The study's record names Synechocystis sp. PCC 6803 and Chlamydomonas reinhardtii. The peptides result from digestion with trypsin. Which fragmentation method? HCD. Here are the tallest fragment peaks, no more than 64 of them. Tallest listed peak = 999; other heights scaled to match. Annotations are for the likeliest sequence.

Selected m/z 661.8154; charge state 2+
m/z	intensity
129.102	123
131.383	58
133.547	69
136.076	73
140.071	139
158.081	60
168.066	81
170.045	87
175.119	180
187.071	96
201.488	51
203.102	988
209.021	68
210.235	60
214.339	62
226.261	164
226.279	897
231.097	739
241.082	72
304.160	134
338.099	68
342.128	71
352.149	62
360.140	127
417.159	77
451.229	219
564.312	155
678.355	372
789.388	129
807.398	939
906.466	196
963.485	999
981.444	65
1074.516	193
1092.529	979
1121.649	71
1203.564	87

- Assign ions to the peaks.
  y1+: 175.119
y2+: 304.160
y3+: 451.229
y4+: 564.312
y5+: 678.355
y6+: 807.398
y7+: 906.466
y8+: 963.485
y9+: 1092.529
b2+: 231.097
b3+: 360.140
b4+: 417.159
y6-H2O+: 789.388
y9-H2O+: 1074.516
y10-H2O+: 1203.564
b3-H2O+: 342.128
a2+: 203.102
internal EG: 187.071

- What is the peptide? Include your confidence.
  TEEGVENLFER - 0.99

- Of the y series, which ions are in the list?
  y1, y2, y3, y4, y5, y6, y7, y8 and y9.

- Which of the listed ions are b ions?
  b2, b3 and b4.

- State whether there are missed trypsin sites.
  It has none.

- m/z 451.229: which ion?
  The peak at m/z 451.229 is assigned to y3+, which represents the last 3 residues (FER), charge 1+.